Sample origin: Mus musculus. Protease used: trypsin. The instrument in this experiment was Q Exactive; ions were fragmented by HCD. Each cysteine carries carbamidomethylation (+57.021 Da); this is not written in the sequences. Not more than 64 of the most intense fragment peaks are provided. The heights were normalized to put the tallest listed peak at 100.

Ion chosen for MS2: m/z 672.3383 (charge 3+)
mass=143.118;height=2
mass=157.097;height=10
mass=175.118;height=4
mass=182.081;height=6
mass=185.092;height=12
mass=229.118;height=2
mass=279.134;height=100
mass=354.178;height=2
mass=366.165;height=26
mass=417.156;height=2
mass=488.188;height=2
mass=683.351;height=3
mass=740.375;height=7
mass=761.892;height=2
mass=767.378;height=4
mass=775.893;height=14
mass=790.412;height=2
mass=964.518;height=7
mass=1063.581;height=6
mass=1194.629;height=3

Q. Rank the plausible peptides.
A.
  IDSK[GG]LGHVVMGNNAVSPY - 0.99

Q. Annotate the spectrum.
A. 157.097 [int(SP-CO)], 182.081 [y1], 185.092 [int(SP)], 229.118 [b2], 279.134 [y2], 366.165 [y3], 417.156 [int(MGNN)], 683.351 [b12²⁺], 740.375 [b13²⁺], 767.378 [b14-NH3²⁺], 775.893 [b14²⁺], 964.518 [b8], 1063.581 [b9], 1194.629 [b10]

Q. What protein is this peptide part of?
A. Eukaryotic translation initiation factor 3 subunit E (Eif3e, P60229), residues 384 to 401.

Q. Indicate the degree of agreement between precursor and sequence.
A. m/z (calc) = 672.3387; error = -0.6 ppm.

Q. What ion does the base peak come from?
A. The peak at m/z 279.134 belongs to y2, i.e. the last 2 residues (PY), charge 1+.